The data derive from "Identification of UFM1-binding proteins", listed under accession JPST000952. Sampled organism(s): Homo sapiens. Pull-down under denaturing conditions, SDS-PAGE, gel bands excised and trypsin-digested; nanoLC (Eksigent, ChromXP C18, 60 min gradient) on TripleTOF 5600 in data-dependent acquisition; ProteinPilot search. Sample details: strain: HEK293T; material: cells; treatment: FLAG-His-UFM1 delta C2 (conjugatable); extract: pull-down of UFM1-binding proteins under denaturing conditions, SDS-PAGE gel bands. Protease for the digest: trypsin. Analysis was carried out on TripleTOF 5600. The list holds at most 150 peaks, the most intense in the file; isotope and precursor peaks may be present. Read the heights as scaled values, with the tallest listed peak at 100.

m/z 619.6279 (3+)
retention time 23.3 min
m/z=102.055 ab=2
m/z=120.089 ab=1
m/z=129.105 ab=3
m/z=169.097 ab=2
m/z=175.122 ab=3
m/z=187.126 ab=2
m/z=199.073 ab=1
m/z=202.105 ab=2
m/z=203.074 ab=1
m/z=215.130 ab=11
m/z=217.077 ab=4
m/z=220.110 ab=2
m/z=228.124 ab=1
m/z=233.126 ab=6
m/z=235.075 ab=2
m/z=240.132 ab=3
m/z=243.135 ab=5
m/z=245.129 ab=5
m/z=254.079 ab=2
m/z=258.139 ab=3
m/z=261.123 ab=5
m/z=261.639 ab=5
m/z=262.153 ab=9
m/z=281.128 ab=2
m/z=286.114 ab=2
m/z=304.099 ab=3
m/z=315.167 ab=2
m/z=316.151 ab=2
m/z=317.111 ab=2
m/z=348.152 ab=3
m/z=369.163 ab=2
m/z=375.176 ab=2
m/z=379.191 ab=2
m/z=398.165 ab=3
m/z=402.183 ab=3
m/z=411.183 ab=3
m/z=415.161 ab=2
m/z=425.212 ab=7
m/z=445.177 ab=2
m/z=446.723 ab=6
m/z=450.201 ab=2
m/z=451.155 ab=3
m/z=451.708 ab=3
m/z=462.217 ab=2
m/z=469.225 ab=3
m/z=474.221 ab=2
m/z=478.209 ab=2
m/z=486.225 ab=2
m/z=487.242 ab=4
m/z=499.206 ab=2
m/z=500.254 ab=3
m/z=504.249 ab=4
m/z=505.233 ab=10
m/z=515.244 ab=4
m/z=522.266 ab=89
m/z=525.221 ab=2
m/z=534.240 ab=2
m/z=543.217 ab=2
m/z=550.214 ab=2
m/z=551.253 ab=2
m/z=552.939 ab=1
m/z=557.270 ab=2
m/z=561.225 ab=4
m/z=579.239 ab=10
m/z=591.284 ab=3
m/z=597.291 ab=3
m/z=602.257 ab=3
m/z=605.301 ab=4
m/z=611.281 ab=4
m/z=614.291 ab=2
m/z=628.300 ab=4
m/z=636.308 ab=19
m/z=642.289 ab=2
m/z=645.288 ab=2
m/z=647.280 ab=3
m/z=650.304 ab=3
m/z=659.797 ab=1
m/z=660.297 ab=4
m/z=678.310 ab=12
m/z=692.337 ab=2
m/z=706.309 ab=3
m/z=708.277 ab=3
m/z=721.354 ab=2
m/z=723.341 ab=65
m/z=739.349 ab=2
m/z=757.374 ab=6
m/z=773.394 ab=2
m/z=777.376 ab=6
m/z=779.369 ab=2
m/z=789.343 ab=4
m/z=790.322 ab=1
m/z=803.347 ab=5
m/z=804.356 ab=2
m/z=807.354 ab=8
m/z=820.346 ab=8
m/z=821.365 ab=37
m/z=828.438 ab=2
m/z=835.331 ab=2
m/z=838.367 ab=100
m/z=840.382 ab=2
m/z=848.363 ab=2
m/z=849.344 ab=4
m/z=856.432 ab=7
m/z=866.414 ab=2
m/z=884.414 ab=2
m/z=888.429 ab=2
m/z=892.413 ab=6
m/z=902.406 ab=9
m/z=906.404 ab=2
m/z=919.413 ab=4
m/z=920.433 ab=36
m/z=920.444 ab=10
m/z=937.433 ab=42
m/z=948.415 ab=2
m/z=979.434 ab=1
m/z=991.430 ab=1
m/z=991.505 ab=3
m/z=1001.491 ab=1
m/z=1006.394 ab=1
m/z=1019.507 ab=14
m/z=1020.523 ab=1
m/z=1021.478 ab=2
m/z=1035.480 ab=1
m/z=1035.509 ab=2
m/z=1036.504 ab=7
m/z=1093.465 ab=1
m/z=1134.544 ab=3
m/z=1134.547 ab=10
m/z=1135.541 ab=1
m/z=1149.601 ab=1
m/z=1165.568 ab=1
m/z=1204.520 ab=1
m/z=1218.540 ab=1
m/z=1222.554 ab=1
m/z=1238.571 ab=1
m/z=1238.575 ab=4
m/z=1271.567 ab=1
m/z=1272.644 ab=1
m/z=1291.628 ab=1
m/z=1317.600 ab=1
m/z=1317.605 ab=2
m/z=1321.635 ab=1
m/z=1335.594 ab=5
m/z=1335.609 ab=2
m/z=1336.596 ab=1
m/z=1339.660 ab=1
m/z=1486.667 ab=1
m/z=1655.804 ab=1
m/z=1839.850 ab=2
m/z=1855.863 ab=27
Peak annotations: 175.122 [y1 +R], 262.153 [y2 +S], 425.212 [y3 +Y], 522.266 [y4 +P], 261.639 [y4++], 636.308 [y5 +N], 723.341 [y6 +S], 838.367 [y7 +D], 937.433 [y8 +V], 469.225 [y8++], 1036.504 [y9 +V], 1165.568 [y10 +E], 1339.660 [y12 +SS], 1486.667 [y13 +M(ox)], 243.135 [b2 +IE], 605.301 [b5 +KM(ox)S], 692.337 [b6 +S], 821.365 [b7 +E], 411.183 [b7++], 920.444 [b8 +V], 1019.507 [b9 +V], 1134.544 [b10 +D], 611.281 [b11++ +S], 1335.594 [b12 +N], 245.129 [y2-NH3], 504.249 [y4-H2O], 505.233 [y4-NH3], 706.309 [y6-NH3], 820.346 [y7-H2O], 919.413 [y8-H2O], 920.433 [y8-NH3], 1321.635 [y12-H2O], 500.254 [b4-H2O], 757.374 [b7-CH4SO], 803.347 [b7-H2O], 402.183 [b7-H2O++], 856.432 [b8-CH4SO], 902.406 [b8-H2O], 451.708 [b8-H2O++], 1001.491 [b9-H2O], 1204.520 [b11-NH3], 602.257 [b11-H2O++], 1317.605 [b12-H2O], 659.797 [b12-NH3++], 789.343 [b14-H2O++], 215.130 [a2], 991.505 [a9], 233.126 [internal-PY-CO], 235.075 [internal-M(ox)S], 261.123 [internal-PY], 316.151 [internal-SEV], 317.111 [internal-DSN], 348.152 [internal-PYS], 450.201 [internal-KM(ox)SS], 451.155 [internal-M(ox)SSE], 102.055 [immonium E], 804.356 [b7-H2O iso1], 1020.523 [b9 iso1], 1135.541 [b10 iso1], 1336.596 [b12 iso1]
Interpretation: IEKM(ox)SSEVVDSNPYSR (secure)
Calculated mass: 1855.8622 Da
Intensity explained: 70%
Bonds covered: 14 of 15
Protein match: Ubiquitin-like modifier-activating enzyme 5 (UBA5, Q9GZZ9)
Protein positions: 40-55
Organism: Homo sapiens
Precursor neutral mass: 1855.862 Da
Stretches of unproven order: I1-E2